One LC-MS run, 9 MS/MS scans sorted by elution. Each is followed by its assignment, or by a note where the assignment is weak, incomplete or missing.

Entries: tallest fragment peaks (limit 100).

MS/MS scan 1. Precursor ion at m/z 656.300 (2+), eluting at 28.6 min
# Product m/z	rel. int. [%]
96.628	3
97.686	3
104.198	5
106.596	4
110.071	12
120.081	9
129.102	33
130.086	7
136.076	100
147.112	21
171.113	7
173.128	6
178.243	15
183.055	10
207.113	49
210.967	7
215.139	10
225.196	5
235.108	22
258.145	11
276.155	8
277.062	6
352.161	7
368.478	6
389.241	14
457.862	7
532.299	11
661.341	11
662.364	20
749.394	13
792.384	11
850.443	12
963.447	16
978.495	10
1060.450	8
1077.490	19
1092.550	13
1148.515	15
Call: YANGNMEE[+14.0157]LEK
ID confidence: 85%
Annotation: 147.112 -> y1; 276.155 -> y2; 389.241 -> y3; 532.299 -> y4; 661.341 -> y5; 792.384 -> y6; 963.447 -> y8; 1077.490 -> y9; 1148.515 -> y10; 235.108 -> b2; 129.102 -> y1-H2O; 130.086 -> y1-NH3; 258.145 -> y2-H2O; 1060.450 -> y9-NH3; 207.113 -> a2; 136.076 -> imm Y

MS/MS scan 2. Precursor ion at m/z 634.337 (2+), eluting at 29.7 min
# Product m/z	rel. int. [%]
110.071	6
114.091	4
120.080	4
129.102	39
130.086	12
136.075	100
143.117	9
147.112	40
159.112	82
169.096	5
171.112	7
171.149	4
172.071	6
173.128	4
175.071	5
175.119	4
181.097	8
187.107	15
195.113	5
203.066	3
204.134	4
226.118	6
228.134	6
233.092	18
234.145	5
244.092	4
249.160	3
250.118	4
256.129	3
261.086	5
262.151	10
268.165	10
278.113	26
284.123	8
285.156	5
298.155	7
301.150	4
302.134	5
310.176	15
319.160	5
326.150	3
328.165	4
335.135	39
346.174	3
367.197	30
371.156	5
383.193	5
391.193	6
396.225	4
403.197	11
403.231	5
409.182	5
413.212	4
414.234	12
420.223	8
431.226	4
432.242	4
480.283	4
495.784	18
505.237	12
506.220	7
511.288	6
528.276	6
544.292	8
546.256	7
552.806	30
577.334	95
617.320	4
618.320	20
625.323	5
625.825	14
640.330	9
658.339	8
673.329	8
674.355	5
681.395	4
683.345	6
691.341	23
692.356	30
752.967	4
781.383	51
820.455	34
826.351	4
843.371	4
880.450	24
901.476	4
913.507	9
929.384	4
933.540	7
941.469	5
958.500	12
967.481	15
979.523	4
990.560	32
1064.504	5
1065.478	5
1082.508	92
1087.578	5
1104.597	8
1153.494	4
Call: unknown

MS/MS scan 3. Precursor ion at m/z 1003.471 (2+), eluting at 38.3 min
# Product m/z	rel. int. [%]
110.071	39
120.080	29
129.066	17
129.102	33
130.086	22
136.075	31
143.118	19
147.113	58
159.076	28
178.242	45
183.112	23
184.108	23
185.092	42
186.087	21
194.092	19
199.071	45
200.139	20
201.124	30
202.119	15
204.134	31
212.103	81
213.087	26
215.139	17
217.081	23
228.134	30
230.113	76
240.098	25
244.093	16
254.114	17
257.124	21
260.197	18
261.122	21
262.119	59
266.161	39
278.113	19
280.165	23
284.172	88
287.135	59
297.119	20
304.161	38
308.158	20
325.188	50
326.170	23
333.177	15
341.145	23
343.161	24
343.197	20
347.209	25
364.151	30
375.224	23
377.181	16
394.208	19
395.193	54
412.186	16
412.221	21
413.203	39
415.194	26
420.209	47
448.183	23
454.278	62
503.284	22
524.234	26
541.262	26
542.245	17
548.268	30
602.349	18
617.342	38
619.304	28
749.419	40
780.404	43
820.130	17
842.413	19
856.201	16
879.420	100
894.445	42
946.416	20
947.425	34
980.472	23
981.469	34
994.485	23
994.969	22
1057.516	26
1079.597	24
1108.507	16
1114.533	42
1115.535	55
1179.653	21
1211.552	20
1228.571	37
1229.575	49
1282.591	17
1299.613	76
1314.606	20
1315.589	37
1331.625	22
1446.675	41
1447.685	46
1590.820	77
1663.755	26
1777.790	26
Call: QTLSEFANGYNYYGLHK via the M+1 peak
ID confidence: 55%
Annotation: 147.113 -> y1; 284.172 -> y2; 454.278 -> y4; 617.342 -> y5; 780.404 -> y6; 894.445 -> y7; 1057.516 -> y8; 1114.533 -> y9; 1228.571 -> y10; 1299.613 -> y11; 1446.675 -> y12; 230.113 -> b2; 343.197 -> b3; 129.102 -> y1-H2O; 130.086 -> y1-NH3; 266.161 -> y2-H2O; 1211.552 -> y10-NH3; 1282.591 -> y11-NH3; 879.420 -> y15-H2O²⁺; 212.103 -> b2-H2O; 213.087 -> b2-NH3; 325.188 -> b3-H2O; 326.170 -> b3-NH3; 412.221 -> b4-H2O; 413.203 -> b4-NH3; 541.262 -> b5-H2O; 542.245 -> b5-NH3; 202.119 -> a2; 364.151 -> internal SEF; 110.071 -> imm H; 120.080 -> imm F; 136.075 -> imm Y; 1115.535 -> y9+i; 1229.575 -> y10+i; 1447.685 -> y12+i

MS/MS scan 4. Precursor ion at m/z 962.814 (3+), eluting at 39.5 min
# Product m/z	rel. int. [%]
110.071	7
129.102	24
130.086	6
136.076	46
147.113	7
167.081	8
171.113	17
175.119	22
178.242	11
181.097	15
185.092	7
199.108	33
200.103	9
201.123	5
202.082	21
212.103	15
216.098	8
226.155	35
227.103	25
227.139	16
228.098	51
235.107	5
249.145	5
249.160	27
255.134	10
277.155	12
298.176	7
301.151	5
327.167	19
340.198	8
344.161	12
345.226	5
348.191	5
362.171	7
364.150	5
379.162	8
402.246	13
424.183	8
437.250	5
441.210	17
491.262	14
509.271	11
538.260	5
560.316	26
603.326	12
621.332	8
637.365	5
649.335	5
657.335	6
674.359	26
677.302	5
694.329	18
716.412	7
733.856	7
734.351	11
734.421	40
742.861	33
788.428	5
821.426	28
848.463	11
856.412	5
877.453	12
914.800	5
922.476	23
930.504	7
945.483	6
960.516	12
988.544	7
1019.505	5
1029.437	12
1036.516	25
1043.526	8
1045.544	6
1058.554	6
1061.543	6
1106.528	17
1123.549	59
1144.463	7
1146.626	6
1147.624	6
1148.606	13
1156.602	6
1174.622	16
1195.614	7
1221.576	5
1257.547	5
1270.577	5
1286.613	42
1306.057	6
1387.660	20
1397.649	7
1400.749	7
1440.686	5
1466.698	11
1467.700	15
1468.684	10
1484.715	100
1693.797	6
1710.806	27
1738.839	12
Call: SNVNPK[+14.0157]PNPSLPE[+14.0157]PTYSNTFNGTGGIR
ID confidence: 25%
Annotation: 175.119 -> y1; 345.226 -> y3; 402.246 -> y4; 560.316 -> y6; 674.359 -> y7; 821.426 -> y8; 922.476 -> y9; 1036.516 -> y10; 1123.549 -> y11; 1286.613 -> y12; 1387.660 -> y13; 694.329 -> y13²⁺; 1484.715 -> y14; 742.861 -> y14²⁺; 202.082 -> b2; 301.151 -> b3; 657.335 -> y7-NH3; 1106.528 -> y11-NH3; 1466.698 -> y14-H2O; 733.856 -> y14-H2O²⁺; 734.351 -> y14-NH3²⁺; 945.483 -> b9-NH3; 621.332 -> b12-H2O²⁺; 167.081 -> internal PS-H2O; 171.113 -> internal GI; 181.097 -> internal PT-H2O; 185.092 -> internal PS; 199.108 -> internal PT; 201.123 -> internal SL; 212.103 -> internal NP; 216.098 -> internal NT; 298.176 -> internal PSL; 344.161 -> internal PTY-H2O; 362.171 -> internal PTY; 509.271 -> internal PNPSL; 136.076 -> imm Y; 1467.700 -> y14-H2O+i

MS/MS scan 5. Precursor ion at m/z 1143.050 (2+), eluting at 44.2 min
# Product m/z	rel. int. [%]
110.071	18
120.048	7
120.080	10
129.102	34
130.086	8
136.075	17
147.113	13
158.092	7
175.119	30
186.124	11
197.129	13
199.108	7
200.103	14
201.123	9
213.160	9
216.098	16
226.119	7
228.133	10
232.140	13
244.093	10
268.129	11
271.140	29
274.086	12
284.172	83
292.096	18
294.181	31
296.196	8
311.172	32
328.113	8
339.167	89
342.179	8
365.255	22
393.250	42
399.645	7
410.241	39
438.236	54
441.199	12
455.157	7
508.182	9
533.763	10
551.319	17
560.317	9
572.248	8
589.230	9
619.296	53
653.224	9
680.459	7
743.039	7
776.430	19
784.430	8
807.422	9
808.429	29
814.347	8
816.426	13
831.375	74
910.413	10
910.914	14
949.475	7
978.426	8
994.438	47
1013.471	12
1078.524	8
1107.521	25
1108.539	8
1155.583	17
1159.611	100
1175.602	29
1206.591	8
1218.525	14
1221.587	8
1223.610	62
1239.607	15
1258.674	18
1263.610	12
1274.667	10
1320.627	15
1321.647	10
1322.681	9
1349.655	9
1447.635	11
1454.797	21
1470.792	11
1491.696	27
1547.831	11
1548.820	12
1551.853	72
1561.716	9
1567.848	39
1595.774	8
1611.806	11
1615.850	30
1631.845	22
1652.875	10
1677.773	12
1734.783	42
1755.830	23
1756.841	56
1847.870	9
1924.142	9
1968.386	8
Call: [-18.0106]-EVGAVIGGEGNGGVIYPDSHYGR
ID confidence: 75%
Annotation: 175.119 -> y1; 232.140 -> y2; 619.296 -> y5; 831.375 -> y7; 994.438 -> y8; 1107.521 -> y9; 1206.591 -> y10; 1263.610 -> y11; 1320.627 -> y12; 1491.696 -> y14; 1677.773 -> y16; 1734.783 -> y17; 1847.870 -> y18; 268.129 -> b3; 339.167 -> b4; 438.236 -> b5; 551.319 -> b6; 158.092 -> y1-NH3; 814.347 -> y7-NH3; 1078.524 -> y22-H2O²⁺; 311.172 -> a4; 410.241 -> a5; 228.133 -> internal VGA; 244.093 -> internal GGE; 110.071 -> imm H; 136.075 -> imm Y

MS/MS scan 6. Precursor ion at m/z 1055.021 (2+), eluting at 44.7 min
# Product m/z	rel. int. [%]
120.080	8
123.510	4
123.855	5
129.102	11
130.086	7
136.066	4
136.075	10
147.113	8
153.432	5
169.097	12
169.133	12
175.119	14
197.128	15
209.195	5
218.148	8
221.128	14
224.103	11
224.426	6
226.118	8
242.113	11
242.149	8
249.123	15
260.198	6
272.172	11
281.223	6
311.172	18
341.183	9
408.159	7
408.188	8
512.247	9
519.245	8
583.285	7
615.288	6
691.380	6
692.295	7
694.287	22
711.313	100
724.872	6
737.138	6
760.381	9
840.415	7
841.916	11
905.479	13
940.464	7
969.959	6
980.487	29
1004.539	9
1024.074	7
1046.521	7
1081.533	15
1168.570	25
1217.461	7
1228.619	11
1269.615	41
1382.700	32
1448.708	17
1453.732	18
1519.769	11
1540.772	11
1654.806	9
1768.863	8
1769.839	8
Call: GSPVNNSALTSTGLVP[+15.9949]FM[+15.9949]ER
ID confidence: 70%
Annotation: 175.119 -> y1; 711.313 -> y5; 980.487 -> y8; 1081.533 -> y9; 1168.570 -> y10; 1269.615 -> y11; 1382.700 -> y12; 1453.732 -> y13; 1540.772 -> y14; 1654.806 -> y15; 1768.863 -> y16; 242.113 -> b3; 341.183 -> b4; 840.415 -> b9; 694.287 -> y5-NH3; 224.103 -> b3-H2O; 1046.521 -> precursor-NH3²⁺; 169.133 -> internal PV-CO; 197.128 -> internal PV; 311.172 -> internal PVN; 408.159 -> internal P[+15.9949]FM[+15.9949]; 512.247 -> internal PVNNS; 583.285 -> internal PVNNSA; 120.080 -> imm F

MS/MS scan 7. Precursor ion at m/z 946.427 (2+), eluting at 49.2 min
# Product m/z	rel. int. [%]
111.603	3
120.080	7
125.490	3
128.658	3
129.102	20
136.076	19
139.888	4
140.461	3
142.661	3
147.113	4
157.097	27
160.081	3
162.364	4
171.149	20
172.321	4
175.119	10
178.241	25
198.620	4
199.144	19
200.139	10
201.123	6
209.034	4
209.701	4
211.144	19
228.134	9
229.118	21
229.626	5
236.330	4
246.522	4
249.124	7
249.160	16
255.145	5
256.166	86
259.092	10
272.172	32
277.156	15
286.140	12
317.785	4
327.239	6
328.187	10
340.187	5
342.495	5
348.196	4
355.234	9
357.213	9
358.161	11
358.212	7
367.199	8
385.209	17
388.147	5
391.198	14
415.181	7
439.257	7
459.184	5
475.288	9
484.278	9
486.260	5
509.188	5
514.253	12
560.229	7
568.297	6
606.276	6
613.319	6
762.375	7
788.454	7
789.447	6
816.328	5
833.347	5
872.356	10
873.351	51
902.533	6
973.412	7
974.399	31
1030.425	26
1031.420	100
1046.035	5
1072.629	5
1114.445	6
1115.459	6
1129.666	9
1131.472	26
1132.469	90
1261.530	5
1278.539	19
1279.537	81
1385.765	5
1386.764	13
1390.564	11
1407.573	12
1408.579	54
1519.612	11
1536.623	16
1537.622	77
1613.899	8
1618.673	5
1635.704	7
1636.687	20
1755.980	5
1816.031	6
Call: GVVVEENTGTGC[+71.0371]GWC[+57.0215]PR
ID confidence: 35%
Annotation: 175.119 -> y1; 272.172 -> y2; 1279.537 -> y11; 1408.579 -> y12; 1537.622 -> y13; 1636.687 -> y14; 157.097 -> b2; 256.166 -> b3; 355.234 -> b4; 484.278 -> b5; 613.319 -> b6; 255.145 -> y2-NH3; 415.181 -> y3-NH3; 1261.530 -> y11-H2O; 1390.564 -> y12-H2O; 1519.612 -> y13-H2O; 1618.673 -> y14-H2O; 129.102 -> a2; 327.239 -> a4; 328.187 -> internal VVE; 358.161 -> internal VEE

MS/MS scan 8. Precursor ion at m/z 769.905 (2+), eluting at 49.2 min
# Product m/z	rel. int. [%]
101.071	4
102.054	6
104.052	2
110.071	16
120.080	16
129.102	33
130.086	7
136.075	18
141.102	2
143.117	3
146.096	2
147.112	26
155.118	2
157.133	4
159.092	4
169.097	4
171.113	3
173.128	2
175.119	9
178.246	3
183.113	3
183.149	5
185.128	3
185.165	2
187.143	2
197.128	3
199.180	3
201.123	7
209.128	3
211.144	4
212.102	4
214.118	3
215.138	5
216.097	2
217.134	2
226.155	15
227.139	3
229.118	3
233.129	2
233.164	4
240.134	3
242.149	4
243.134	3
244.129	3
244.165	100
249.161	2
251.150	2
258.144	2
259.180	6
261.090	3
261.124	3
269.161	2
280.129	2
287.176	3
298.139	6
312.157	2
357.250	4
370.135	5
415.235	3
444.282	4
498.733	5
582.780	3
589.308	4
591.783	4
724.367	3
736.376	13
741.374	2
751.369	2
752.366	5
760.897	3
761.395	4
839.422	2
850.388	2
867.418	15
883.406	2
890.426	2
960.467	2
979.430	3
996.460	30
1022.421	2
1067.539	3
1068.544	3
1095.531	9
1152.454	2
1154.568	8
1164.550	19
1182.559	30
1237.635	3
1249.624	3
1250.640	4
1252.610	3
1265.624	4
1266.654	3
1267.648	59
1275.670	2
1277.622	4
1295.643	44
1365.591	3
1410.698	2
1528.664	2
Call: [+42.0106]-RYNLFMEVSLPK
ID confidence: 40%
Annotation: 147.112 -> y1; 244.165 -> y2; 357.250 -> y3; 444.282 -> y4; 589.308 -> b4; 736.376 -> b5; 867.418 -> b6; 996.460 -> b7; 498.733 -> b7²⁺; 1095.531 -> b8; 1182.559 -> b9; 591.783 -> b9²⁺; 1295.643 -> b10; 129.102 -> y1-H2O; 130.086 -> y1-NH3; 226.155 -> y2-H2O; 227.139 -> y2-NH3; 850.388 -> b6-NH3; 979.430 -> b7-NH3; 1164.550 -> b9-H2O; 582.780 -> b9-H2O²⁺; 1277.622 -> b10-H2O; 839.422 -> a6; 1067.539 -> a8; 1154.568 -> a9; 1267.648 -> a10; 760.897 -> precursor-H2O²⁺; 761.395 -> precursor-NH3²⁺; 173.128 -> internal SL-CO; 183.113 -> internal SL-H2O; 183.149 -> internal LP-CO; 201.123 -> internal SL; 211.144 -> internal LP; 229.118 -> internal EV; 261.090 -> internal ME; 102.054 -> imm E; 104.052 -> imm M; 120.080 -> imm F; 136.075 -> imm Y; 1068.544 -> a8+i

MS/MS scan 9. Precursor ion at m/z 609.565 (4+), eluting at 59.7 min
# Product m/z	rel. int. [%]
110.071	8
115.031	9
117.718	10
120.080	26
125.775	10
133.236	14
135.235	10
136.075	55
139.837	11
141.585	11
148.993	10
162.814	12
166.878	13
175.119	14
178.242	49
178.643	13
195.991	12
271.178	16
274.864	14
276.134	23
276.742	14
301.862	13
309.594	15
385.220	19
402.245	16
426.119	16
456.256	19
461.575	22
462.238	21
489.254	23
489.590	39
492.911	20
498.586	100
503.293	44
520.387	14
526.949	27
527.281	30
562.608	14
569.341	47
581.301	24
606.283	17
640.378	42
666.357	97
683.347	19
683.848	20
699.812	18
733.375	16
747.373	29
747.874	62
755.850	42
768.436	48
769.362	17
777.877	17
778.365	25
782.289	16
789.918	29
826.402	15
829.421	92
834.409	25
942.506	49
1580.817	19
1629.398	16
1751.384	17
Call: VREALAQLLADFQIYYTNLR with a calcium ion in place of two protons (+37.947 Da); the site is not settled
ID confidence: 90%
Annotation: 175.119 -> y1; 402.245 -> y3; 503.293 -> y4; 666.357 -> y5; 829.421 -> y6; 942.506 -> y7; 834.409 -> y13²⁺; 385.220 -> b3; 456.256 -> b4; 569.341 -> b5; 640.378 -> b6; 768.436 -> b7; 683.347 -> b12²⁺; 747.373 -> b13²⁺; 271.178 -> y2-NH3; 769.362 -> y12-NH3²⁺; 120.080 -> b2-NH3²⁺; 276.134 -> internal FQ; 136.075 -> imm Y; 683.848 -> b12²⁺+i

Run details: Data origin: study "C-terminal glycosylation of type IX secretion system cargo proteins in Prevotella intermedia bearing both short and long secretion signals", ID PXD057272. The sample is from Prevotella intermedia ATCC 25611 = DSM 20706. Recorded for this sample: strain: ATCC 25611; medium: brain-heart infusion and tryptic soy broth with hemin, vitamin K and cysteine; time: 24 h growth. Digestion was done with trypsin. Acquisition instrument: Orbitrap Fusion Lumos.